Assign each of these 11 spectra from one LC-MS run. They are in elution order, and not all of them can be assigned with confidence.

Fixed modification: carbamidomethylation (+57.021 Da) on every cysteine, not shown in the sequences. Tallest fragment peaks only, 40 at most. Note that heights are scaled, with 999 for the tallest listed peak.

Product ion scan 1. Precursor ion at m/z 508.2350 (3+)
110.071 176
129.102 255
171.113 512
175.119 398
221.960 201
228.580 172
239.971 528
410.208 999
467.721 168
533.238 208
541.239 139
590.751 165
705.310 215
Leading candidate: LGATDMN[Deamidated]GTTNRDR
Reliability: 0.98
Fragment ions: b2 at 171.113; y1 at 175.119; y7(2+) at 410.208; y8(2+) at 467.721; y9(2+) at 533.238; y10(2+) at 590.751; y13(2+) at 705.310

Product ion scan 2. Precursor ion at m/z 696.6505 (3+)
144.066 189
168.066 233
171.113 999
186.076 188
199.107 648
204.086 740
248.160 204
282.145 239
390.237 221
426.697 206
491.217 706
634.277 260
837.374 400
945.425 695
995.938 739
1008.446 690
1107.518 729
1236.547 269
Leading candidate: PTTDAAASHEVDASESEAATK
Reliability: 0.90
Fragment ions: a2 at 171.113; b2 at 199.107; y2 at 248.160; b3-H2O at 282.145; y4 at 390.237; b9(2+) at 426.697; b10(2+) at 491.217; y17(2+) at 837.374; y19(2+) at 945.425; y20(2+) at 995.938; y10 at 1008.446; y11 at 1107.518; y12 at 1236.547

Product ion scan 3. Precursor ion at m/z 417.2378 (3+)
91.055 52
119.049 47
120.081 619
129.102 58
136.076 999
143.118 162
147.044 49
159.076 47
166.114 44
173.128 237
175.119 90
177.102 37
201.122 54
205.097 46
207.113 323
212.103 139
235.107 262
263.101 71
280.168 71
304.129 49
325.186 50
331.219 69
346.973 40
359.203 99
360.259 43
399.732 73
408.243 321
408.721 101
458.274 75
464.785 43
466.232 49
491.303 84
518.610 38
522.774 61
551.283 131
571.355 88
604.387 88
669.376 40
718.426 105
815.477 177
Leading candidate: YASLPNIMK[Methyl]AK
Reliability: 0.80
Alternative assignments: YASLPNIMKAK[Methyl] (confidence 0.10)
Same sequence; the site is what is uncertain.
Fragment ions for the first candidate: y1-H2O at 129.102; imm(Y) at 136.076; AS internal at 159.076; y2-NH3 at 201.122; a2 at 207.113; PN internal at 212.103; b2 at 235.107; b3-H2O at 304.129; LPN internal at 325.186; y3 at 360.259; y7-NH3(2+) at 399.732; y7(2+) at 408.243; y8(2+) at 464.785; y4 at 491.303; y5 at 604.387; PNIMK[Methyl]A internal at 669.376; y6 at 718.426; y7 at 815.477

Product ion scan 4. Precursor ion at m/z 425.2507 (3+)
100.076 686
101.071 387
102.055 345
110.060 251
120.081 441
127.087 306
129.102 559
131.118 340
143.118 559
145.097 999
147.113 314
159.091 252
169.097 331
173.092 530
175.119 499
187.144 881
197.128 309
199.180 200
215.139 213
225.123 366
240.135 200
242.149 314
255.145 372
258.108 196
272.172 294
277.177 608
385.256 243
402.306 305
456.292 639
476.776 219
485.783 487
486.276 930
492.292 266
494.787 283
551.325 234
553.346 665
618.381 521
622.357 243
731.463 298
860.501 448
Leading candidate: ATIQELTDK[Methyl]IK
Reliability: 0.85
Fragment ions: imm(Q) at 101.071; imm(E) at 102.055; y1-H2O at 129.102; a2 at 145.097; y1 at 147.113; b2 at 173.092; y3 at 402.306; y8-H2O(2+) at 485.783; y8-NH3(2+) at 486.276; y8(2+) at 494.787; y9(2+) at 551.325; y5 at 618.381; y6 at 731.463; y7 at 860.501

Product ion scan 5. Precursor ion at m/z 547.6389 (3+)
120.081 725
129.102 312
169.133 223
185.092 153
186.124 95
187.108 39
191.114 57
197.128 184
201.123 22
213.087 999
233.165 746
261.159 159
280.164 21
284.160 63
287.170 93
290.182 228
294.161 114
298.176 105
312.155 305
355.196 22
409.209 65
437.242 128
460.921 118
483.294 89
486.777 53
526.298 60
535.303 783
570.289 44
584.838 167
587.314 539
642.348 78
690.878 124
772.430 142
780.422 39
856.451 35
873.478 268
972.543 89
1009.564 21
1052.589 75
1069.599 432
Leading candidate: unknown

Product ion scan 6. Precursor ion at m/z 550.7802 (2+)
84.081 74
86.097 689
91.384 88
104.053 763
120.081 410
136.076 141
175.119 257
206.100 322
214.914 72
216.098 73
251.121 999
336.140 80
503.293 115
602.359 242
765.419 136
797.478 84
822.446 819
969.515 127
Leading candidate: MFGYVNTLR
Reliability: 0.99
Fragment ions: imm(L/I) at 86.097; imm(M) at 104.053; imm(F) at 120.081; imm(Y) at 136.076; y1 at 175.119; NT internal at 216.098; a2 at 251.121; b3 at 336.140; y4 at 503.293; y5 at 602.359; y6 at 765.419; y7 at 822.446; y8 at 969.515

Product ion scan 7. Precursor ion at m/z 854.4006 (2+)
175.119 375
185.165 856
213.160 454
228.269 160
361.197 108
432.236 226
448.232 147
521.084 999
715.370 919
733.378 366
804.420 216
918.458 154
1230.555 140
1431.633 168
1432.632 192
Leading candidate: IVSDGNGM[Oxidation]NAW[Oxidation]VAWR
Reliability: 0.70
Fragment ions: y1 at 175.119; a2 at 185.165; b2 at 213.160; y2 at 361.197; y3 at 432.236; y5 at 733.378; y6 at 804.420; y7 at 918.458; y13-CH4SO at 1431.633; y13-CH4SO iso1 at 1432.632

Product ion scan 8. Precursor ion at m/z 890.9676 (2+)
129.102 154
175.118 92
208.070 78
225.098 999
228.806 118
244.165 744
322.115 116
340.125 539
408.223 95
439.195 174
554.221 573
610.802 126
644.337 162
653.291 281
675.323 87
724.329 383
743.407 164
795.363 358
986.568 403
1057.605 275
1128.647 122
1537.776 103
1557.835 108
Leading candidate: SHDVDVAAPAGVTFAVPK
Reliability: 0.99
Fragment ions: y1-H2O at 129.102; b2 at 225.098; y2 at 244.165; b3-H2O at 322.115; b3 at 340.125; b4 at 439.195; b5 at 554.221; b13(2+) at 610.802; b6 at 653.291; b14-H2O(2+) at 675.323; b7 at 724.329; b8 at 795.363; y10 at 986.568; y11 at 1057.605; y12 at 1128.647; b16 at 1537.776

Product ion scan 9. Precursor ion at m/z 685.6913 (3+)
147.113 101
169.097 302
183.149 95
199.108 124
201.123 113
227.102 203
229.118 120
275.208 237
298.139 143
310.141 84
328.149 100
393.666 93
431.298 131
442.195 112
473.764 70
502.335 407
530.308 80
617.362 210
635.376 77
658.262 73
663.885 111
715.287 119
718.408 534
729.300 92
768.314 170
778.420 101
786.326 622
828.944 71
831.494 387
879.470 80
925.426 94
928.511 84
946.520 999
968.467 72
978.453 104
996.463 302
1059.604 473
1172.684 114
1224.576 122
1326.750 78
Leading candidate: APETTGGDGPLLDLTDAGVKK
Reliability: 0.98
Fragment ions: y1 at 147.113; b2 at 169.097; PE-CO internal at 199.108; LD-CO internal at 201.123; PE internal at 227.102; LD internal at 229.118; y2 at 275.208; b3 at 298.139; PET-H2O internal at 310.141; PET internal at 328.149; y4 at 431.298; y9(2+) at 473.764; y5 at 502.335; y10(2+) at 530.308; y6 at 617.362; y12(2+) at 635.376; y13(2+) at 663.885; y7 at 718.408; b8 at 729.300; b9-H2O at 768.314; y16(2+) at 778.420; b9 at 786.326; y17(2+) at 828.944; y8 at 831.494; y18(2+) at 879.470; y9-H2O at 928.511; y9 at 946.520; a11 at 968.467; b11-H2O at 978.453; b11 at 996.463; y10 at 1059.604; y11 at 1172.684; b13 at 1224.576

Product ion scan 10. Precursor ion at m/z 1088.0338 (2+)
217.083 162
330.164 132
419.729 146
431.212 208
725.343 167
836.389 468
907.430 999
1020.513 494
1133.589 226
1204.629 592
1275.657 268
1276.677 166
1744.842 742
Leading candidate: TDLTPDQEAALLAALTDTCR
Reliability: 0.90
Fragment ions: b2 at 217.083; b3 at 330.164; b4 at 431.212; y7 at 836.389; y8 at 907.430; y9 at 1020.513; y10 at 1133.589; y11 at 1204.629; y12 at 1275.657; y16 at 1744.842

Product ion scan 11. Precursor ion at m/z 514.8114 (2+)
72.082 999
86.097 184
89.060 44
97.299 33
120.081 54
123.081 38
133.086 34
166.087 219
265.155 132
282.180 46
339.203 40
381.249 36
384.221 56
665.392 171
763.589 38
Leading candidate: QVGVPALVVF
Reliability: 0.75
Fragment ions: imm(V) at 72.082; imm(L/I) at 86.097; imm(F) at 120.081; y1 at 166.087; y2 at 265.155; PAL internal at 282.180; VPAL internal at 381.249; b4 at 384.221; b7 at 665.392

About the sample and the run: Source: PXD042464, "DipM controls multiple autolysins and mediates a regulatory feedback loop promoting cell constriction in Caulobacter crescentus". organism=Caulobacter vibrioides. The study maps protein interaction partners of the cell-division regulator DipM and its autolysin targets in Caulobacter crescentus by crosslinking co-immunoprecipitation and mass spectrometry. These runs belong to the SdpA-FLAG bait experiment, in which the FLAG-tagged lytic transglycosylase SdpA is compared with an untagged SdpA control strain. Sample conditions: strain: NA1000 derivative; material: cells; extract: anti-FLAG co-immunoprecipitation after formaldehyde crosslinking. Proteolysis was carried out with trypsin. Mass spectrometer Q Exactive Plus, fragmentation HCD.